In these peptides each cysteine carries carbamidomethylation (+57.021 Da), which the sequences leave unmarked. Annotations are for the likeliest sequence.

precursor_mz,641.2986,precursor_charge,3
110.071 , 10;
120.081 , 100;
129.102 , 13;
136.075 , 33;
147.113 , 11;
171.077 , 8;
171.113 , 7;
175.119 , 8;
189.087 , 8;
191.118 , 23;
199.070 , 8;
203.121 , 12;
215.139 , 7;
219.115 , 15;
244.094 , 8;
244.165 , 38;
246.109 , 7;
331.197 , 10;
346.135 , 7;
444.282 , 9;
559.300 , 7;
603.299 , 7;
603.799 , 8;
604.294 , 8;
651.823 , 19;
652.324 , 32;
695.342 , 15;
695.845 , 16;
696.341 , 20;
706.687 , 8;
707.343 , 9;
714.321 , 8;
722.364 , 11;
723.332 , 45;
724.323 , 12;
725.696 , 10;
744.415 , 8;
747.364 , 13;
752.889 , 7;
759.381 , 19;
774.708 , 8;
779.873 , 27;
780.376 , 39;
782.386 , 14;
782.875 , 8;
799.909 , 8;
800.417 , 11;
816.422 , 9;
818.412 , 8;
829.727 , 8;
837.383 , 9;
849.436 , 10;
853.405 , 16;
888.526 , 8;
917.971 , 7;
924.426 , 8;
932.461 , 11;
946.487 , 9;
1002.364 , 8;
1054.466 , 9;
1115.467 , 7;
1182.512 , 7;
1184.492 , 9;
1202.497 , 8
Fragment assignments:
ion	m/z
Imm-F	120.081
y1-H2O	129.102
Imm-Y	136.075
y1	147.113
a2	189.087
b2-H2O	199.070
y2	244.165
y3	331.197
b3-H2O	346.135
y4	444.282
y5	559.300
y12-H2O^2	714.321
y6	722.364
y12^2	723.332
y13^2	779.873
y13^2 M+1	780.376
y7	837.383
y14^2	853.405
y8	924.426
b10-H2O	1182.512
Call: ESFLYRSDSDYDLSPK
Posterior probability: 99%
Modified residues: none; Chemical formula: C85H124N20O31; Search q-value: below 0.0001; Observed mass: 1920.874 Da; Residues whose order the peaks leave open: E1-S2, Y5-D8

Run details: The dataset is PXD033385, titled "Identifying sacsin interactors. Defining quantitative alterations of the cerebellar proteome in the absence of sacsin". Species in the dataset: Homo sapiens and Mus musculus. The sample: strain: C57BL/6; material: cerebellum; genotype: wild type; extract: whole tissue lysate (8 M urea); method: Orbitrap Exploris 480. Digestion protease: trypsin. Ion dissociation was performed by HCD.